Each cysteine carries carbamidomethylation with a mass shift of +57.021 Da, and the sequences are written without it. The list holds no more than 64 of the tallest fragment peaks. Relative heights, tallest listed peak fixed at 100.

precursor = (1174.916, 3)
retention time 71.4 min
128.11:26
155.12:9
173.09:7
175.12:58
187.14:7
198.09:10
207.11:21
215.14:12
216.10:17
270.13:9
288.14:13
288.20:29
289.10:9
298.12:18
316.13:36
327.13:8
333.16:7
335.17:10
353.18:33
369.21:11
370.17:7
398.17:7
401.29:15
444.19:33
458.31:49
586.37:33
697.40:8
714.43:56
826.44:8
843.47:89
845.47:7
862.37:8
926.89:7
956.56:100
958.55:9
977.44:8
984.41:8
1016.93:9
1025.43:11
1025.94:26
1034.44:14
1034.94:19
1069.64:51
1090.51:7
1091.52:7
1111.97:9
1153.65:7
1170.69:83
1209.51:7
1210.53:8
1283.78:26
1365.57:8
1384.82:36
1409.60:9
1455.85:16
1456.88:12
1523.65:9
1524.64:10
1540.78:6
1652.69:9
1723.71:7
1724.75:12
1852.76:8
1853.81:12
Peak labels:
- 175.12: y1
- 288.20: y2
- 401.29: y3
- 458.31: y4
- 586.37: y5
- 714.43: y6
- 843.47: y7
- 956.56: y8
- 1069.64: y9
- 1170.69: y10
- 1283.78: y11
- 1384.82: y12
- 1455.85: y13
- 316.13: b2
- 444.19: b3
- 977.44: b8
- 1365.57: b11
- 1523.65: b13
- 1652.69: b14
- 862.37: b15++
- 1852.76: b16
- 926.89: b16++
- 1034.44: b18++
- 697.40: y6-NH3
- 826.44: y7-NH3
- 1153.65: y10-NH3
- 298.12: b2-H2O
- 1025.43: b18-H2O++
- 1025.94: b18-NH3++
- 1111.97: b20-NH3++
- 128.11: a1
- 288.14: a2
- 173.09: int TA
- 187.14: int TL-CO
- 198.09: int NT-H2O
- 215.14: int TL
- 216.10: int NT
- 289.10: int CQ
- 1034.94: b18++ M+1
- 1524.64: b13 M+1
Assignment: (+42.01)-LCQPEGIHICDGTEAENTATLTLLEQQGLIR (0.75)
Neutral mass: 3521.726 Da

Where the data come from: The sample comes from Homo sapiens. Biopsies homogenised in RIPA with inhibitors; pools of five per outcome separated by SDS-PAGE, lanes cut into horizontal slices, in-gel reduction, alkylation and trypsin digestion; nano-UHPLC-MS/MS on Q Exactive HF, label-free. For digestion, trypsin was used. The peptides were measured on Q Exactive HF.